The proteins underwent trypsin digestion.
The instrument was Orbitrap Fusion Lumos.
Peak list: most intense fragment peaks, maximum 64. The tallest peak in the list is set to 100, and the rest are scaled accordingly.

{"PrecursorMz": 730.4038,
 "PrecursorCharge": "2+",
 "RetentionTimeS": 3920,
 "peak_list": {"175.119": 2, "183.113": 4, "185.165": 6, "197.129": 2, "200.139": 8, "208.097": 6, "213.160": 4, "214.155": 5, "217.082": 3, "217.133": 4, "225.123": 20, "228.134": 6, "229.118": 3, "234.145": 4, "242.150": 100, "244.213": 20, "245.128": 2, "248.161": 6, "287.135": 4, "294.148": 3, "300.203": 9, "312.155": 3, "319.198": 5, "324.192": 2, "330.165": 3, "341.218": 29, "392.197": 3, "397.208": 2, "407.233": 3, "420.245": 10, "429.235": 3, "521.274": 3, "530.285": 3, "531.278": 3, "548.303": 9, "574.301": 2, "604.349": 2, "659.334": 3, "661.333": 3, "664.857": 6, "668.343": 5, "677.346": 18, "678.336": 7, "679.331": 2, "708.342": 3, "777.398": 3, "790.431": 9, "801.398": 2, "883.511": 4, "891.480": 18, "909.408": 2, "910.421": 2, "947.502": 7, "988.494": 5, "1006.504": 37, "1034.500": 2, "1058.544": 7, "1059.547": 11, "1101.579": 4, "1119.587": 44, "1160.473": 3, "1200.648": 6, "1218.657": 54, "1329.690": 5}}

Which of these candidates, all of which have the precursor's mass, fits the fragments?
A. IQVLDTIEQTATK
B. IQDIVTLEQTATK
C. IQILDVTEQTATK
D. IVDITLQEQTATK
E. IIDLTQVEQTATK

IQVLDTIEQTATK, candidate A. Matches (b and y ions) = 12 for A, 9 for B, 7 for C, 6 for D and 5 for E.

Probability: 99%
Peak annotations: 248.16 -> y2 +TK, 319.20 -> y3 +A, 420.25 -> y4 +T, 548.30 -> y5 +Q, 677.35 -> y6 +E, 790.43 -> y7 +I, 891.48 -> y8 +T, 1006.50 -> y9 +D, 1119.59 -> y10 +L, 1218.66 -> y11 +V, 242.15 -> b2 +IQ, 341.22 -> b3 +V, 531.28 -> y5-NH3, 659.33 -> y6-H2O, 988.49 -> y9-H2O, 1101.58 -> y10-H2O, 1200.65 -> y11-H2O, 1329.69 -> y12-NH3, 664.86 -> y12-H2O++, 225.12 -> b2-NH3, 324.19 -> b3-NH3, 214.16 -> a2, 185.17 -> int. VL-CO, 200.14 -> int. QV-CO, 213.16 -> int. VL, 217.08 -> int. DT, 228.13 -> int. QV, 229.12 -> int. LD, 312.16 -> int. LDT-H2O, 330.17 -> int. LDT, 429.24 -> int. VLDT